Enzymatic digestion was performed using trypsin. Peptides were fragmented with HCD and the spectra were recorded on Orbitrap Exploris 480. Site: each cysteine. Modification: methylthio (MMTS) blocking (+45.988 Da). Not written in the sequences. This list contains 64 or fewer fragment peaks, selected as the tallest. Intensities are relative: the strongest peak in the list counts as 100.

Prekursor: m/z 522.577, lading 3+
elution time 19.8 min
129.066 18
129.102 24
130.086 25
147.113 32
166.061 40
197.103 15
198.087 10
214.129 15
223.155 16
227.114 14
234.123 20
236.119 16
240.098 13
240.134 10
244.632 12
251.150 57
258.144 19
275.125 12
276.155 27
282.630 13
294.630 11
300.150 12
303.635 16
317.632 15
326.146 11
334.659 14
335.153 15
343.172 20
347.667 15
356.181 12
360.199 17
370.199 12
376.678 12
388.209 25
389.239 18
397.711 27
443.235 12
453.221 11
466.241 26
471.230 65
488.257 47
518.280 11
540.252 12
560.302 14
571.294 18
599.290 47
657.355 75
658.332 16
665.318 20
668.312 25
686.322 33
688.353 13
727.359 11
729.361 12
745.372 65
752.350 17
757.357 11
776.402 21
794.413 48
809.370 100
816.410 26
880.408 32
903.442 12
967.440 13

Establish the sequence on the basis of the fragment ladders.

The precursor at m/z 522.577, charge 3+, has a neutral mass of 1564.709 Da.

Stepping through the y ions from the C-terminus, beginning from water plus a proton (19.018):
y1 147.113: +128.095 = K
y2 276.155: +129.042 = E
y3 389.239: +113.084 = L/I
y4 518.280: +129.041 = E
y5 665.318: +147.038 = M(+15.99)
y6 752.350: +87.032 = S
y7 809.370: +57.020 = G
y8 880.408: +71.038 = A
y9 967.440: +87.032 = S
The whole peptide (MH+) lies 598.28 above the last y ion, matching an unassigned stretch

Beginning at a proton (1.007), read the b ions from the N-terminus:
b2 214.129: +213.122 = possibly G + R, or N + V
b3 343.172: +129.043 = E
b4 471.230: +128.058 = Q
b5 599.290: +128.060 = Q
b6 686.322: +87.032 = S
b7 757.357: +71.035 = A

Reading, N- to C-terminus: [gap 213.122]EQQSAGSM[+15.9949]ELEK (unresolved stretches are given as masses). I and L are not distinguished.

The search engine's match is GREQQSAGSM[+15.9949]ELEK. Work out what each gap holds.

- GR: calculated 213.123, observed 213.122
Whole peptide: calculated 1564.715 Da, measured 1564.709.

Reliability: very high
Annotation: y7 at 809.370; y7-CH4SO at 745.372; b4 at 471.230; b5 at 599.290; b6 at 686.322; y1 at 147.113; y8 at 880.408; y2 at 276.155; y8-CH4SO at 816.410; b6-H2O at 668.312; y1-NH3 at 130.086; y1-H2O at 129.102; y5 at 665.318; b3 at 343.172; y2-H2O at 258.144; int. AG at 129.066; y3 at 389.239; a5 at 571.294; y6 at 752.350; b4^2+ at 236.119; b2 at 214.129; b2-NH3 at 197.103; b6-NH3^2+ at 335.153; b4-H2O^2+ at 227.114; b6-H2O^2+ at 334.659; y9 at 967.440; y6-CH4SO at 688.353; b5^2+ at 300.150; a4 at 443.235; y9-CH4SO at 903.442; a7 at 729.361; y6^2+ at 376.678; b3-NH3 at 326.146; b4-H2O at 453.221; b7 at 757.357; y4 at 518.280